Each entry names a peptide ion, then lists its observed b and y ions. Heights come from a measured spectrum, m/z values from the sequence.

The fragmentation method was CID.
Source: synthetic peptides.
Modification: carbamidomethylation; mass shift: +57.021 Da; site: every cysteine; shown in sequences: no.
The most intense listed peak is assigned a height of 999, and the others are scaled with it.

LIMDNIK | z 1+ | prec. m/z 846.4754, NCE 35
{260.197, 20} y2
{358.216, 30} b3
{374.240, 380} y3
{473.243, 120} b4
{489.267, 300} y4
{587.286, 659} b5
{620.307, 999} y5
{700.370, 929} b6
{733.391, 70} y6

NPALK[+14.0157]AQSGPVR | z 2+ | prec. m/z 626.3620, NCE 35
{212.103, 210} b2
{283.140, 230} b3
{322.180, 30} y6 2+
{357.698, 10} y7 2+
{369.219, 30} b7 2+
{371.240, 100} y3
{396.224, 110} b4
{412.735, 10} b8 2+
{428.262, 190} y4
{428.754, 80} y8 2+
{441.246, 70} b9 2+
{485.296, 190} y9 2+
{489.772, 30} b10 2+
{515.294, 170} y5
{520.814, 240} y10 2+
{538.335, 50} b5
{539.306, 140} b11 2+
{569.341, 839} y11 2+
{609.372, 999} b6
{643.352, 260} y6
{714.389, 739} y7
{737.430, 120} b7
{824.462, 50} b8
{856.500, 589} y8
{881.484, 50} b9
{969.584, 360} y9
{1040.621, 60} y10
{1077.605, 110} b11

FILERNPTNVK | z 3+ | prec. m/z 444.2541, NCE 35
{261.160, 110} b2
{279.666, 20} y5 2+
{414.738, 10} y7 2+
{479.259, 40} y8 2+
{535.801, 999} y9 2+
{558.325, 10} y5
{592.343, 50} y10 2+

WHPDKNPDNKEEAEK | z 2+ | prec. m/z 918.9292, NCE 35
{324.146, 440} b2
{476.235, 70} y4
{481.725, 60} y8 2+
{536.225, 100} b4
{587.273, 50} y10 2+
{605.278, 30} y5
{651.320, 120} y11 2+
{664.320, 60} b5
{681.315, 30} b11 2+
{757.360, 120} y13 2+
{778.363, 30} b6
{825.890, 20} y14 2+
{845.876, 130} b14 2+
{847.416, 290} y7
{962.443, 60} y8
{990.443, 320} b8
{1059.495, 270} y9
{1173.538, 220} y10
{1232.581, 60} b10
{1301.633, 170} y11
{1361.623, 20} b11
{1416.660, 80} y12
{1513.713, 999} y13
{1561.703, 30} b13

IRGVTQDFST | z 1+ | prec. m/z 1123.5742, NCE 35
{426.282, 10} b4
{527.330, 20} b5
{655.389, 30} b6
{698.299, 90} y6
{770.416, 999} b7
{854.389, 10} y8
{917.484, 40} b8
{1004.516, 200} b9
{1010.490, 10} y9

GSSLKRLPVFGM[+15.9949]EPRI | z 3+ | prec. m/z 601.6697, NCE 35
{288.203, 22} y2
{371.732, 22} b7 2+
{385.256, 755} y3
{433.215, 67} y7 2+
{469.793, 89} b9 2+
{514.298, 89} y4
{531.276, 89} y9 2+
{543.327, 355} b10 2+
{571.838, 67} b11 2+
{587.818, 22} y10 2+
{629.373, 44} b6
{645.355, 155} b12 2+
{661.334, 67} y5
{665.869, 178} y11 2+
{709.877, 999} b13 2+
{718.355, 200} y6
{729.916, 333} y12 2+
{742.457, 89} b7
{758.403, 44} b14 2+
{786.458, 289} y13 2+
{829.974, 155} y14 2+
{836.454, 111} b15 2+
{865.424, 289} y7
{938.578, 67} b9
{1061.545, 22} y9

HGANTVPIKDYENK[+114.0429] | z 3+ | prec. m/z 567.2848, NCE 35
{195.088, 60} b2
{241.111, 80} b5 2+
{261.156, 370} y1
{266.125, 50} b3
{290.646, 190} b6 2+
{334.156, 10} y4 2+
{339.172, 90} b7 2+
{375.199, 260} y2
{380.168, 120} b4
{395.714, 10} b8 2+
{455.717, 40} y6 2+
{459.761, 20} b9 2+
{481.215, 929} b5
{504.241, 210} y3
{512.259, 50} y7 2+
{517.275, 260} b10 2+
{560.785, 330} y8 2+
{580.284, 999} b6
{598.807, 70} b11 2+
{610.320, 30} y9 2+
{660.843, 20} y10 2+
{663.328, 180} b12 2+
{667.305, 100} y4
{677.337, 20} b7
{717.865, 30} y11 2+
{720.349, 679} b13 2+
{753.383, 40} y12 2+
{782.332, 240} y5
{790.421, 160} b8
{910.427, 90} y6
{918.516, 20} b9
{1023.511, 30} y7
{1120.563, 649} y8

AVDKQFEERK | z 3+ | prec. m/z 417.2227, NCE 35
{147.113, 31} y1
{171.113, 71} b2
{207.621, 20} b4 2+
{216.632, 10} y3 2+
{286.140, 31} b3
{303.214, 41} y2
{354.687, 51} y5 2+
{409.706, 51} b7 2+
{432.257, 41} y3
{474.227, 31} b8 2+
{482.764, 82} y7 2+
{540.278, 999} y8 2+
{542.293, 20} b5
{552.278, 377} b9 2+
{561.299, 714} y4
{589.812, 82} y9 2+

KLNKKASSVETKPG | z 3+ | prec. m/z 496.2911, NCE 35
{173.092, 327} y2
{242.186, 19} b2
{242.666, 38} b4 2+
{266.142, 19} y5 2+
{301.187, 58} y3
{306.713, 38} b5 2+
{315.676, 58} y6 2+
{342.232, 115} b6 2+
{356.229, 154} b3
{359.193, 58} y7 2+
{385.748, 173} b7 2+
{402.235, 173} y4
{402.709, 77} y8 2+
{429.264, 134} b8 2+
{438.227, 77} y9 2+
{478.798, 692} b9 2+
{484.324, 999} b4
{502.275, 58} y10 2+
{531.277, 250} y5
{543.319, 211} b10 2+
{566.322, 192} y11 2+
{593.843, 538} b11 2+
{612.419, 192} b5
{623.344, 365} y12 2+
{630.346, 173} y6
{657.891, 538} b12 2+
{679.886, 115} y13 2+
{683.456, 58} b6
{706.417, 77} b13 2+
{717.378, 77} y7
{770.488, 38} b7
{804.410, 38} y8
{857.520, 38} b8
{875.447, 38} y9
{956.589, 38} b9
{1085.631, 58} b10
{1186.679, 19} b11

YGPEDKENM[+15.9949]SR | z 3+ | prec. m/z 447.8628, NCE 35
{221.092, 113} b2
{262.151, 19} y2
{390.687, 38} y6 2+
{512.722, 57} y8 2+
{523.229, 38} y4
{561.248, 999} y9 2+
{562.214, 132} b5
{589.759, 735} y10 2+
{652.272, 19} y5

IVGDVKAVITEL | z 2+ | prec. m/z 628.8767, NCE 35
{213.160, 150} b2
{261.145, 90} y2
{270.181, 20} b3
{362.192, 290} y3
{385.208, 90} b4
{448.284, 20} b9 2+
{475.276, 240} y4
{484.277, 180} b5
{498.808, 100} b10 2+
{563.329, 999} b11 2+
{572.335, 60} y11 2+
{574.345, 40} y5
{612.372, 70} b6
{645.382, 30} y6
{683.409, 90} b7
{773.477, 160} y7
{782.477, 490} b8
{872.545, 110} y8
{895.561, 969} b9
{987.572, 30} y9
{996.609, 450} b10
{1044.594, 729} y10
{1125.651, 140} b11
{1143.662, 30} y11